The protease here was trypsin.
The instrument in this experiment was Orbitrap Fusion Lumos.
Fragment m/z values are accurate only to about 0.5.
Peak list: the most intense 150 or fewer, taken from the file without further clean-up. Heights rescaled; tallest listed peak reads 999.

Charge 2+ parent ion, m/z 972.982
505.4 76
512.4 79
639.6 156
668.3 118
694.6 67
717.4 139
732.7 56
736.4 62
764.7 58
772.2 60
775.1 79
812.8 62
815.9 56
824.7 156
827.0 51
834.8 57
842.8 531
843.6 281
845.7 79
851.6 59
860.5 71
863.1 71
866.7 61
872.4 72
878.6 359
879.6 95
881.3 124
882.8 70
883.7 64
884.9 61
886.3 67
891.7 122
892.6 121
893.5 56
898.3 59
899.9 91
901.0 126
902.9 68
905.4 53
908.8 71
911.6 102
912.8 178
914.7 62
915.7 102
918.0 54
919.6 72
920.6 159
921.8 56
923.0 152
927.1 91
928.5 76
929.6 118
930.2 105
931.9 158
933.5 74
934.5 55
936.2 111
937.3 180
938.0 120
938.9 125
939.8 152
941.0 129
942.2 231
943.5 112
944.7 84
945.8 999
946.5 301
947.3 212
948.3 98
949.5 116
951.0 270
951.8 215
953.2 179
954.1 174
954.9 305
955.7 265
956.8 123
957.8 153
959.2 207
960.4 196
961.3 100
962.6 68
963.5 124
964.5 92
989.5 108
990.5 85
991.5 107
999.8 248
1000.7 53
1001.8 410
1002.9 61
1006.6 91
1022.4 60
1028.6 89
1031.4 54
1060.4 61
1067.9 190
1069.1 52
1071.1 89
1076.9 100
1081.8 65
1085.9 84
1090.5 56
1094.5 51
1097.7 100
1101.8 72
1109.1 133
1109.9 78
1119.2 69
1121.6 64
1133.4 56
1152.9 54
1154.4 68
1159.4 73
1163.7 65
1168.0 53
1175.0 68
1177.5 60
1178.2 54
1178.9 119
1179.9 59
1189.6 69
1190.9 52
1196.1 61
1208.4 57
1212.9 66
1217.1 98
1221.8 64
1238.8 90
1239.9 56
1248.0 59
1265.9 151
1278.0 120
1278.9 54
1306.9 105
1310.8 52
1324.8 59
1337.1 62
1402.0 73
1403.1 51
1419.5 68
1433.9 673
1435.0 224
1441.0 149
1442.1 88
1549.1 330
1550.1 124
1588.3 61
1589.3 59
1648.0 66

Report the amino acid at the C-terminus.
That is lysine (K).

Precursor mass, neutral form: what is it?
It comes to 1943.949 Da, via (m/z − 1.00728) × 2.

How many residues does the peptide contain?
18 amino acid residues.

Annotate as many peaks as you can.
505.4 y4; 512.4 b5; 668.3 y5; 824.7 b9; 878.6 y7; 879.6 y7 M+1; 881.3 y16²⁺; 939.8 b10; 1006.6 y8; 1067.9 b11; 1178.9 y10; 1179.9 y10 M+1; 1265.9 y11; 1278.0 b13; 1278.9 b13 M+1; 1433.9 y13; 1435.0 y13 M+1; 1441.0 b14; 1442.1 b14 M+1; 1549.1 y14; 1550.1 y14 M+1; 1648.0 y15

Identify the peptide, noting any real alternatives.
LAIVDPASGDQPLYNEDK, probability 0.99